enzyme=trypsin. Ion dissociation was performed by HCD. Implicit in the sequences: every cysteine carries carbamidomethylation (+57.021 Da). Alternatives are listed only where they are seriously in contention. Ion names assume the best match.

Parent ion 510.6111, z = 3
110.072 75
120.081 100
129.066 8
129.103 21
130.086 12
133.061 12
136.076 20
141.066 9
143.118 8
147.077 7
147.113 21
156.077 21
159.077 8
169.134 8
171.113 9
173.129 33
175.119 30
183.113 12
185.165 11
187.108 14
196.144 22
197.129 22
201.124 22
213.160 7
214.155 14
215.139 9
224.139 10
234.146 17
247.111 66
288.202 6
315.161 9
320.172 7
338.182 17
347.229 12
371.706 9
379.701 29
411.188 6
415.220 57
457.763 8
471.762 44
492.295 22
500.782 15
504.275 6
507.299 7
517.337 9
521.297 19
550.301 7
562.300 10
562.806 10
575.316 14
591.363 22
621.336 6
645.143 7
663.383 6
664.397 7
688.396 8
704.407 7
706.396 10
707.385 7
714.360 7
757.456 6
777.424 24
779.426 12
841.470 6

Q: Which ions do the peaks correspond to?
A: 247.111 y2 +PM | 201.124 b2 +SL | 338.182 b3 +H | 621.336 b6 +PSV | 379.701 b7^2+ +H | 415.220 b8^2+ +A | 471.762 b9^2+ +L | 521.297 b10^2+ +V | 183.113 b2-H2O | 320.172 b3-H2O | 173.129 a2 | 110.072 imm(H)

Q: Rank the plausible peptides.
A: SLHPSVHALVLEPM
Estimated confidence: confident, 99%